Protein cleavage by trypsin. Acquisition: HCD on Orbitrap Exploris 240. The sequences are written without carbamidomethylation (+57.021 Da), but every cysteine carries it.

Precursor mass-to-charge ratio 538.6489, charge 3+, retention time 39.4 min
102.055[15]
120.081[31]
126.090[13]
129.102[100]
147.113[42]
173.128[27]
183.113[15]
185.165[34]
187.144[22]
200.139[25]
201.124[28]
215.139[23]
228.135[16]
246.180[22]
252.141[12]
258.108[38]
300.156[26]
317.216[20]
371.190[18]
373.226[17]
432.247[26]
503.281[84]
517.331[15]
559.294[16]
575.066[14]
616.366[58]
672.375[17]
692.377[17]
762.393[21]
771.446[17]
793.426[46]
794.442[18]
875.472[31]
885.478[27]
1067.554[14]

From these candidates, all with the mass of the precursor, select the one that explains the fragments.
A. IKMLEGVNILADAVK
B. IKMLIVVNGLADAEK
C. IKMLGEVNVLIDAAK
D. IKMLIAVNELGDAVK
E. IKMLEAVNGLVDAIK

A, IKMLEGVNILADAVK.

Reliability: high, 99%
Matched peaks: 102.055 is imm(E) | 129.102 is y1-18 | 147.113 is y1 | 246.180 is y2 | 252.141 is y5^2 | 258.108 is internal ADA | 300.156 is internal LEG | 317.216 is y3 | 371.190 is internal LADA | 373.226 is b3 | 432.247 is y4 | 503.281 is y5 | 616.366 is y6 | 672.375 is b6 | 771.446 is b7 | 885.478 is b8